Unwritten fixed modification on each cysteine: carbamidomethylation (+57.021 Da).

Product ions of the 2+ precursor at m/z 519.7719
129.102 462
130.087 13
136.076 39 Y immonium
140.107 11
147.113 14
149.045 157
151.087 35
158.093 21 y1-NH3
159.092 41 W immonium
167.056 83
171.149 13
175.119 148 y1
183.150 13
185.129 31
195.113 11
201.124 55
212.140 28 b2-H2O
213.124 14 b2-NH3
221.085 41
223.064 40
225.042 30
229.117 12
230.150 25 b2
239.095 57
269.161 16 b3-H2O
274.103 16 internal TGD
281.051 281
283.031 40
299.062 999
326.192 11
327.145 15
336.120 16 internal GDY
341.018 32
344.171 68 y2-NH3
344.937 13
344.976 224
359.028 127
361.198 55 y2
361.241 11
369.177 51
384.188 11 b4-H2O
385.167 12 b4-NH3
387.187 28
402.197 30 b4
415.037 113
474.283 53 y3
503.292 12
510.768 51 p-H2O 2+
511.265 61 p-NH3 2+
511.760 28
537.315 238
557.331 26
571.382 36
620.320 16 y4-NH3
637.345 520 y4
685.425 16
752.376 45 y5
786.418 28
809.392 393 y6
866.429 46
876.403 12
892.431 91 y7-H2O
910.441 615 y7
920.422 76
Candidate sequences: {"KTGDYLWR": 0.99}
Modified residues: none; Formula: C48H71N13O13; Theoretical neutral mass: 1037.5294 Da; Precursor neutral mass: 1037.529 Da; Order not fixed by the main ion series: none

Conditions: Sampled organism(s): Homo sapiens. enzyme=trypsin. Precursor fragmentation: HCD.